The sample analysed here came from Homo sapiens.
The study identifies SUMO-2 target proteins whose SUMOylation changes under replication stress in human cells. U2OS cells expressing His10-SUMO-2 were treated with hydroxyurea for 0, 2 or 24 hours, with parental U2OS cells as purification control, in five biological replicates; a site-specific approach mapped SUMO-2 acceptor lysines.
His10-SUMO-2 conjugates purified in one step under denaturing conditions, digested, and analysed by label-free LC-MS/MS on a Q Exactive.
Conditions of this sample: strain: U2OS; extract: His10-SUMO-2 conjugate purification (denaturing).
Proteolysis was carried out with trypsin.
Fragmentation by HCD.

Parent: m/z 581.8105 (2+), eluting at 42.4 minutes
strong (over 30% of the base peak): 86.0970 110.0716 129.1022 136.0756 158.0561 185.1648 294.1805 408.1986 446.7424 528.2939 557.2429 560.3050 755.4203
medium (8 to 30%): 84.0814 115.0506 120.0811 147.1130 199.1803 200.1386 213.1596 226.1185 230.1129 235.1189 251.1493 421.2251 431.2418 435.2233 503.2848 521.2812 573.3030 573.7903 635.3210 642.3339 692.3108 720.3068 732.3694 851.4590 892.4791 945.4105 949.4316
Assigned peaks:
147.1130 y1 +K
294.1805 y2 +F
431.2418 y3 +H
528.2939 y4 +P
642.3339 y5 +N
755.4203 y6 +I
892.4791 y7 +H
446.7424 y7++
503.2848 y8++ +I
158.0561 b1 +(+43.01)-N
408.1986 b3 +IH
521.2812 b4 +I
635.3210 b5 +N
732.3694 b6 +P
435.2233 b7++ +H
129.1022 y1-H2O
573.3030 parent-NH3++
235.1189 internal PH
251.1493 internal IH
84.0814 K-NH3 immonium
86.0970 L/I immonium
110.0716 H immonium
120.0811 F immonium
Putative IDs:
1) (+43.01)-NIHINPHFK [99%]
Modifications: carbamylation on the N-terminus | Chemical formula: C53H79N17O13 | Theoretical neutral mass: 1161.6043 Da | Protein: RNA-binding protein 33 (RBM33, Q96EV2) | Measured neutral mass: 1161.606 Da | Order not fixed by the main ion series: none